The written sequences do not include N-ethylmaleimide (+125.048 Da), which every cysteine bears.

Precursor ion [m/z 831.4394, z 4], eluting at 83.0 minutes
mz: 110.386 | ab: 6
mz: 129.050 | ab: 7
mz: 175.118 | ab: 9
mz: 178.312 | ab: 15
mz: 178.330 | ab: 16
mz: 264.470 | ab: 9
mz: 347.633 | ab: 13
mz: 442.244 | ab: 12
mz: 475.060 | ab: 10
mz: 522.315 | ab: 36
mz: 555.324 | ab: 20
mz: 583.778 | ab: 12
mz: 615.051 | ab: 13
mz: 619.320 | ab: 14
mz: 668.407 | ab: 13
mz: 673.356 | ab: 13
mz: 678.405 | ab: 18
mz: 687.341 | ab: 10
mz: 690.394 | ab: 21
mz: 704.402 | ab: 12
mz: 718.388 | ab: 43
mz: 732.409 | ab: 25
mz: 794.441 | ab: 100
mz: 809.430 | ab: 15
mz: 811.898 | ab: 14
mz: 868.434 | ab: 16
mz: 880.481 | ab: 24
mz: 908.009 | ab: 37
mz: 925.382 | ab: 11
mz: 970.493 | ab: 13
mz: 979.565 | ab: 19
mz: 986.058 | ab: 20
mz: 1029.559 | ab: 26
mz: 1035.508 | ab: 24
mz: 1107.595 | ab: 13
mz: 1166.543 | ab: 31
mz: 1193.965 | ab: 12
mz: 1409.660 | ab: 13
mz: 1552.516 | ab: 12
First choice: LQVEHPTTEMVSGVNLPAAQLQVAMGVPLHR
Match confidence: 99%
Other possibilities: nothing close
Modified residues: none
Chemical formula: C145H240N42O43S2
Matched intensity: 59%
Backbone bonds with an ion: 15 of 30
Neutral mass: 3321.728 Da
Stretches of unproven order: L1-E9, P17-L21, G26-V27, P28-H30
Fragment ions:
175.118,y1
522.315,y4
583.778,b10²⁺
678.405,y6
687.341,b6-NH3
794.441,y15²⁺
809.430,y7
811.898,b15²⁺
868.434,b16²⁺
880.481,y8
908.009,y17²⁺
979.565,y9
986.058,y19²⁺
1029.559,y20²⁺
1035.508,b9
1107.595,y10
1166.543,b10
1409.660,b13

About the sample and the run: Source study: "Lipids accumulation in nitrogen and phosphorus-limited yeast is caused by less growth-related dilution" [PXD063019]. The study's record names Yarrowia lipolytica and Rhodotorula toruloides. Experimental condition: strain: IFO0880; material: cells; method: label-free data-dependent acquisition, Orbitrap Fusion Lumos. The peptides result from digestion with trypsin. Ions fragmented via HCD.